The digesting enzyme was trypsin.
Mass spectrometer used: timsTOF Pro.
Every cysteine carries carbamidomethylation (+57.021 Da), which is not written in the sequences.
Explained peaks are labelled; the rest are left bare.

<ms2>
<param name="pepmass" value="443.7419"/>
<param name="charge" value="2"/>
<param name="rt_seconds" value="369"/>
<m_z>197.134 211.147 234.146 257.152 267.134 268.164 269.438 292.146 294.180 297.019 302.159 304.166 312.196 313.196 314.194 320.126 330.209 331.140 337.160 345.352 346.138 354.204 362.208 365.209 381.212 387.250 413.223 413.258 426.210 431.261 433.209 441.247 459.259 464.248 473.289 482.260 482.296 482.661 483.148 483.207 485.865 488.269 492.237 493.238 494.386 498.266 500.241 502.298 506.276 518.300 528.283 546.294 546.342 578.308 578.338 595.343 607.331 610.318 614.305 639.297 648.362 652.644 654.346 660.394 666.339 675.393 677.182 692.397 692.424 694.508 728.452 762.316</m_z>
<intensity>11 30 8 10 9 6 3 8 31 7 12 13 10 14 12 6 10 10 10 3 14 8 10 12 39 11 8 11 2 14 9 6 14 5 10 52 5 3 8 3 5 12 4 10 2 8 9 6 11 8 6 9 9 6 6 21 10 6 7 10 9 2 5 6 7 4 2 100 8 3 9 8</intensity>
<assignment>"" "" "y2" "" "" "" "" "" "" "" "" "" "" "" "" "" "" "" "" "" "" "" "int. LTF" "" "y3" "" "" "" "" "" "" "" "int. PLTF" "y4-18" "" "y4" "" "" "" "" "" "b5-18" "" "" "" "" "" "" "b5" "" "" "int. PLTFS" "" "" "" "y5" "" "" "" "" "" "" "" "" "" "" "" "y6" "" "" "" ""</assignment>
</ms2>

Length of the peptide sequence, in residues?
Residue count: 8.

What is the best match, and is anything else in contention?
GHPLTFSK
Estimated confidence: 0.99